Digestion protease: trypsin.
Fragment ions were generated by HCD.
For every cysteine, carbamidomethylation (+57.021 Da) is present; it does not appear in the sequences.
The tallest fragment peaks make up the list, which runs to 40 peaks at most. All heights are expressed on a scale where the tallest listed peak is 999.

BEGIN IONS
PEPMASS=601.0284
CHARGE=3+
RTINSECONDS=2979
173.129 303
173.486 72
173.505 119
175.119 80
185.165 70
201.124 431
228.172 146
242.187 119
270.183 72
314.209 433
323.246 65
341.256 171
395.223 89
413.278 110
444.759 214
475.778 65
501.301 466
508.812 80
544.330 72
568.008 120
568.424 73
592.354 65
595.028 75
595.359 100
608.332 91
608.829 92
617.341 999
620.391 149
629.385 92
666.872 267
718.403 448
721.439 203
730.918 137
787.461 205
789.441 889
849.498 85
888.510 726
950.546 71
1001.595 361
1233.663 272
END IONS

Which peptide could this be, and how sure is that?
VKLKVPGETQTGKLFR
Probability: 0.99

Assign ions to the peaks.
y11^2 617.34
y11 1233.66
y12^2 666.87
y14^2 787.46
y6 721.44
b3 341.26
y5 620.39
b2 228.17
y13^2 730.92
y15^3 568.01
precursor-NH3^3 595.36
y11-NH3^2 608.83
y11-H2O^2 608.33
y7 849.50
y1 175.12
precursor-H2O^3 595.03
b5 568.42
y8 950.55
b3-H2O 323.25
y8^2 475.78